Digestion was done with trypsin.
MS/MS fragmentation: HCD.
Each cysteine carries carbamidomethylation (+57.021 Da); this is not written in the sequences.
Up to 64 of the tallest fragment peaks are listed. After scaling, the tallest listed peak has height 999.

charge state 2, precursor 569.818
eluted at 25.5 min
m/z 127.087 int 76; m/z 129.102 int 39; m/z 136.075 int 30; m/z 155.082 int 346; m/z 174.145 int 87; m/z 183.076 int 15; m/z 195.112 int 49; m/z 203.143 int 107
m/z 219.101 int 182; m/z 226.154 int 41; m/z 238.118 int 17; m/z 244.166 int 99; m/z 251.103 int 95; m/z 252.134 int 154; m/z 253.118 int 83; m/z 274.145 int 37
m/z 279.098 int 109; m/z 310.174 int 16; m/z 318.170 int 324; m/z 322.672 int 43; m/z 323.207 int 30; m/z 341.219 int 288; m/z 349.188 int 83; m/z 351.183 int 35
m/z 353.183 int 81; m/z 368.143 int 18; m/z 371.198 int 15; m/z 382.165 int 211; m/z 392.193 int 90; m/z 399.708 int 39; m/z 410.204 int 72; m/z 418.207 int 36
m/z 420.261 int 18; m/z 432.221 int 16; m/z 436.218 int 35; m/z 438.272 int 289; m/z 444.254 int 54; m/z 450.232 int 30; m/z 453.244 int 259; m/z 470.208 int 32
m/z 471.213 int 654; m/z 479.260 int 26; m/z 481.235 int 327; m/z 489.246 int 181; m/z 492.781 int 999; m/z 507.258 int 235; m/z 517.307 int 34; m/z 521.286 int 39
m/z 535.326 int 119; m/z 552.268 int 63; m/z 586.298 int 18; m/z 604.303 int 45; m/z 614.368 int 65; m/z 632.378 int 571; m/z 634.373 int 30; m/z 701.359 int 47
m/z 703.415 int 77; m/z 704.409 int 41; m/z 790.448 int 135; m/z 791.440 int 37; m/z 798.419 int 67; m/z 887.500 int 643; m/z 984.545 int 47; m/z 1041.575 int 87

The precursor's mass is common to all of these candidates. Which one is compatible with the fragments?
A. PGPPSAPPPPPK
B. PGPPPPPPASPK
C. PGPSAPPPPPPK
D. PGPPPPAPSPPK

Chosen: A (PGPPSAPPPPPK). b and y ion matches: 20 for A, 11 for B, 18 for C and 13 for D.

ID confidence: 0.99
Fragment ions: 244.166 y2, 341.219 y3, 438.272 y4, 535.326 y5, 632.378 y6, 703.415 y7, 790.448 y8, 887.500 y9, 444.254 y9(2+), 984.545 y10, 492.781 y10(2+), 1041.575 y11, 521.286 y11(2+), 155.082 b2, 252.134 b3, 349.188 b4, 436.218 b5, 507.258 b6, 701.359 b8, 798.419 b9, 129.102 y1-H2O, 226.154 y2-H2O, 323.207 y3-H2O, 420.261 y4-H2O, 418.207 b5-H2O, 489.246 b6-H2O, 586.298 b7-H2O, 127.087 a2, 479.260 a6, 195.112 PP internal, 353.183 PPSA internal, 450.232 PPSAP internal